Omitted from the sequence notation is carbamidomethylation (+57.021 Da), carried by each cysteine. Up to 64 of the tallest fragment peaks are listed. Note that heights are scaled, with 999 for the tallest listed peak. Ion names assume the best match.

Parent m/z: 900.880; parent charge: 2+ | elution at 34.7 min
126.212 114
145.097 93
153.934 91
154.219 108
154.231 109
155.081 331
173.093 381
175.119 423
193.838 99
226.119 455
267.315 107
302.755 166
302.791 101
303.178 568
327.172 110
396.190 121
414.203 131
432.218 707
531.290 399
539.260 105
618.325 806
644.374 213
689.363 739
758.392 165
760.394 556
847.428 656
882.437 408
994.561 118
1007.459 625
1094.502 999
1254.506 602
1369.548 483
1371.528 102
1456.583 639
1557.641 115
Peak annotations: 145.097 a2; 155.081 b2-H2O; 173.093 b2; 175.119 y1; 226.119 b3-H2O; 303.178 y2; 327.172 b4-H2O; 414.203 b5-H2O; 432.218 y3; 531.290 y4; 618.325 y5; 689.363 y6; 760.394 y7; 847.428 y8; 1007.459 y9; 1094.502 y10; 1254.506 y11; 1369.548 b14; 1456.583 y13; 1557.641 y14
Candidates:
#1 ATATSDCSCSAASVEQR (99%)
Modified residues: only the fixed ones
Share of listed intensity explained: 82%
Backbone bonds with an ion: 14 of 16
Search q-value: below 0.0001
Residues the ladder does not order: A1-T2, S5-D6

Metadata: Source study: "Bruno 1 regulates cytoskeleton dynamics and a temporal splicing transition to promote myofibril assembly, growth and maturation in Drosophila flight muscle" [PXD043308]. Species of origin: Drosophila melanogaster. The sample: material: flight muscle. Proteolysis: trypsin. Tandem mass spectra were obtained on Q Exactive HF by means of HCD fragmentation.